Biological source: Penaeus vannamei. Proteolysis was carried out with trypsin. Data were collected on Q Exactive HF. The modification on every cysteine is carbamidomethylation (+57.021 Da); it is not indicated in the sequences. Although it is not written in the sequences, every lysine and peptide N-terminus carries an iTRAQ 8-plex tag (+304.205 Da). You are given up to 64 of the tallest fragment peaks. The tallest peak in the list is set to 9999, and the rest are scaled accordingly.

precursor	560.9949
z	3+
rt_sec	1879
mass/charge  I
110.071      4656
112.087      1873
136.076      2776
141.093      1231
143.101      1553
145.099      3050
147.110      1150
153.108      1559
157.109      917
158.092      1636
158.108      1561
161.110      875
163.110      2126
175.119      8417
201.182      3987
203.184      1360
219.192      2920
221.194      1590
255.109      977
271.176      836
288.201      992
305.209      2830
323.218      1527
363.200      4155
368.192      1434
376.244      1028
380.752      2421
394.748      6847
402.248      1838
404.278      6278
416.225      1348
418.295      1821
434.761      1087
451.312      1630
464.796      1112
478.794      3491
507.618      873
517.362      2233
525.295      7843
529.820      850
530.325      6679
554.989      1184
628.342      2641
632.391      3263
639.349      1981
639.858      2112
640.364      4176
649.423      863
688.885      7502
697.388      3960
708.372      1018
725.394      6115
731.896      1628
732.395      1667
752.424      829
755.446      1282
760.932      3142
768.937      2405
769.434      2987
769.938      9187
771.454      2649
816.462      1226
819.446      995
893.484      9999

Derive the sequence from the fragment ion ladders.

The neutral mass of the precursor (m/z 560.9949, 3+) is 1679.963 Da.

y ladder, read from the C-terminal end, beginning with water plus a proton (19.018):
y1 175.119: +156.101 = R
y2 288.201: +113.082 = L/I
y3 402.248: +114.047 = N
y5 628.342: +226.094 = a gap that could be E + P
y6 725.394: +97.052 = P
y8 893.484: +168.090 = a gap that could be A + P
MH+ - last y ion: 787.49 = unidentified residues

We read the b series from the N-terminus, starting from a proton (1.007):
b1 404.278: +403.271 = V with the terminal +304.21
b2 517.362: +113.084 = L/I
b3 632.391: +115.029 = D

From b 632.391, y 893.484 and the neutral mass: 156.10 = R

These steps get as far as VLDR[gap 168.090]P[gap 226.094]NLR, leaving the gaps open. Any L could be I.

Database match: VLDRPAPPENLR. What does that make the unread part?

168.090 = PA (calculated 168.090)
226.094 = PE (calculated 226.095)
The whole peptide comes to 1679.963 Da, against 1679.963 measured.

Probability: 99%
Peak assignments:
175.119: y(1) +R
288.201: y(2) +L
402.248: y(3) +N
628.342: y(5) +PE
725.394: y(6) +P
363.200: y(6)(2+)
893.484: y(8) +PA
525.295: y(9)(2+) +R
639.349: y(11)(2+) +LD
404.278: b(1) +V
517.362: b(2) +L
632.391: b(3) +D
394.748: b(4)(2+) +R
478.794: b(6)(2+) +PA
640.364: b(9)(2+) +PPE
697.388: b(10)(2+) +N
157.109: y(1)-H2O
158.092: y(1)-NH3
271.176: y(2)-NH3
708.372: y(6)-NH3
771.454: b(4)-NH3
434.761: b(5)-NH3(2+)
688.885: b(10)-NH3(2+)
554.989: precursor-H2O(3+)
112.087: R-NH3 immonium